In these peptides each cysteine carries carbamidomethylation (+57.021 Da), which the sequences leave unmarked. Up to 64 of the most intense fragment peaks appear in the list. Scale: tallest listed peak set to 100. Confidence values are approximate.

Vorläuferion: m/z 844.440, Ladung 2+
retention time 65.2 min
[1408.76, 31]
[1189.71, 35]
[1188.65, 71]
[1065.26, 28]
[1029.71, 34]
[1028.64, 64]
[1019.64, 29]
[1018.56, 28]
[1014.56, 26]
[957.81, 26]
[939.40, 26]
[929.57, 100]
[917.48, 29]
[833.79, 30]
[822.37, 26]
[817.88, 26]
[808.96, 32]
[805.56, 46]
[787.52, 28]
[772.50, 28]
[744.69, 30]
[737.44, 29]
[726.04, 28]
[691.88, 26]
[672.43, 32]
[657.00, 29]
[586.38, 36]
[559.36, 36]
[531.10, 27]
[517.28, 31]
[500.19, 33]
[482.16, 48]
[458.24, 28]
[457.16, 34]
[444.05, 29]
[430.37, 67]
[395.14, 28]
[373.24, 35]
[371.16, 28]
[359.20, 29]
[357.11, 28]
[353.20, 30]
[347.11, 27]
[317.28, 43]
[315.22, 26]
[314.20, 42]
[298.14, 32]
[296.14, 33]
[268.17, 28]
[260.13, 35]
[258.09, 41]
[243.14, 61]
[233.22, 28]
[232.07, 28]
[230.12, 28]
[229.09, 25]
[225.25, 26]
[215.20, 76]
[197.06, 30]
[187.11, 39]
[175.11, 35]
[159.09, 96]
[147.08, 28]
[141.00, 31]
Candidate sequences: {"ELAWCVEQLELGLK": "firm"}
Molecular formula: C76H122N18O23S
Theoretical neutral mass: 1686.8651 Da
Cleavages seen: 11 of 13
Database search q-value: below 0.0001
Protein match: UPF0488 protein C8orf33 homolog (Q3U6N9)
Protein positions: 106-119
Organism: Mus musculus
Order not fixed by the main ion series: E1-L2, E7-Q8
Peak assignments: 147.08: y1; 159.09: imm. W; 215.20: a2; 225.25: b2-18; 243.14: b2; 260.13: y2; 296.14: b3-18; 314.20: b3; 317.28: y3; 430.37: y4; 482.16: b4-18; 500.19: b4; 559.36: y5; 672.43: y6; 929.57: y8; 1028.64: y9; 1029.71: y9+i; 1188.65: y10; 1189.71: y10+i

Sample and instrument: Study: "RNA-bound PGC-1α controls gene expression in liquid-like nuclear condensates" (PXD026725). The sample was sourced from Mus musculus. The proteins underwent trypsin digestion. Fragment tolerance: 0.5 m/z.